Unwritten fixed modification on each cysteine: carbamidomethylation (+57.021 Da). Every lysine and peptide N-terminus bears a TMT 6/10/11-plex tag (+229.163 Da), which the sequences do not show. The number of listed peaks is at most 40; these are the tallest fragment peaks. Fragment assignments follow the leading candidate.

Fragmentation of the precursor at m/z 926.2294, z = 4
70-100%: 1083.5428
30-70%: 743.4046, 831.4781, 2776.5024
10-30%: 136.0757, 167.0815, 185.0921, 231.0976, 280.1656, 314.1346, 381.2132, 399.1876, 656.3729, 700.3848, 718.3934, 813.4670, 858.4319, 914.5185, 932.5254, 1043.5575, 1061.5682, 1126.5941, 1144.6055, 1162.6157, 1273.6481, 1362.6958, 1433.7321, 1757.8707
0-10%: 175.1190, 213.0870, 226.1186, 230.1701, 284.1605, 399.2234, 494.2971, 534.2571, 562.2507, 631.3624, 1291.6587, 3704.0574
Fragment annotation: {"immonium Y": 136.0757, "internal PS-18": 167.0815, "y1": 175.1190, "internal PS": 185.0921, "internal TE-18": 213.0870, "internal PQ": 226.1186, "cleaved tag": 230.1701, "internal TE": 231.0976, "y5(2+)": 280.1656, "internal PSV": 284.1605, "internal PSVD": 399.1876, "internal PSLT": 399.2234, "internal PSVDY": 562.2507, "b5": 631.3624, "y6": 656.3729, "b6-18": 700.3848, "b6": 718.3934, "y7": 743.4046, "b7-18": 813.4670, "b7": 831.4781, "y8": 858.4319, "b8-18": 914.5185, "b8": 932.5254, "b9-18": 1043.5575, "b9": 1061.5682, "y10": 1083.5428, "b10-18": 1144.6055, "b10": 1162.6157, "b11-18": 1273.6481, "b11": 1291.6587, "b12": 1362.6958, "b13": 1433.7321, "y16": 1757.8707}
Suggested sequence: SLGGSSLTETEAAPSLTLPSVDYIPQDSPTPSVR
Reliability: probable, 90%
Competing matches: nothing close
PTMs: only the fixed ones; Theoretical neutral mass: 3700.8886 Da; Intensity explained: 85%; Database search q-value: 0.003; Organism: Homo sapiens; Neutral mass: 3700.888 Da

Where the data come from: The origin of the sample is Homo sapiens. Conditions of this sample: material: esophageal biopsy; multiplexed: Barrett's esophagus, paired adjacent normal and non-Barrett's control biopsies. Proteolysis: trypsin. The peptides were measured on Q Exactive HF-X. Fragment m/z values are singly charged equivalents where a charge could be assigned, and as recorded otherwise.